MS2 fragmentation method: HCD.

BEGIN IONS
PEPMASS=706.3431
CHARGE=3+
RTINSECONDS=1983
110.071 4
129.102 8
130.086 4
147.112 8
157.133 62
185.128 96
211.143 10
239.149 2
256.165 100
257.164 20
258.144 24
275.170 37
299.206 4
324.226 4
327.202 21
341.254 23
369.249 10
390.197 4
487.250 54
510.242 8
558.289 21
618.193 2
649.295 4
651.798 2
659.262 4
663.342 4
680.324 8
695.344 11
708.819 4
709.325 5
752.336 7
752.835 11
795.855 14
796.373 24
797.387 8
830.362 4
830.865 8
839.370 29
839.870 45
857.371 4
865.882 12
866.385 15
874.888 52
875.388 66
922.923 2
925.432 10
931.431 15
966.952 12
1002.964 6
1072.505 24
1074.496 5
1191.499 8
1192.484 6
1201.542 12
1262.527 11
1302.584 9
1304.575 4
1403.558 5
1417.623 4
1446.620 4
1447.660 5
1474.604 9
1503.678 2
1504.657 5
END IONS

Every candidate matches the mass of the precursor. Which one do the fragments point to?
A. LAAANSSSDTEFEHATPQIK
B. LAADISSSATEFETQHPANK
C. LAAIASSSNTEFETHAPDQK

(C)
Ion matches (b and y): 6 for A, 5 for B and 22 for C.

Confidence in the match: near certain
Fragment ions: 110.071 -> immonium H; 129.102 -> y1-H2O+; 130.086 -> y1-NH3+; 147.112 -> y1+; 157.133 -> a2+; 185.128 -> b2+; 256.165 -> b3+; 258.144 -> y2-NH3+; 275.170 -> y2+; 327.202 -> internal AAIA; 341.254 -> a4+; 369.249 -> b4+; 390.197 -> y3+; 487.250 -> y4+; 558.289 -> y5+; 651.798 -> y11++; 695.344 -> y6+; 708.819 -> y12++; 709.325 -> y12++ isotope; 752.336 -> y13++; 752.835 -> y13++ isotope; 795.855 -> y14++; 830.362 -> y15-H2O++; 830.865 -> y15-NH3++; 839.370 -> y15++; 839.870 -> y15++ isotope; 865.882 -> y16-H2O++; 866.385 -> y16-H2O++ isotope; 874.888 -> y16++; 875.388 -> y16++ isotope; 922.923 -> y17-NH3++; 925.432 -> y8+; 931.431 -> y17++; 966.952 -> y18++; 1072.505 -> y9+; 1201.542 -> y10+; 1302.584 -> y11+; 1503.678 -> y13+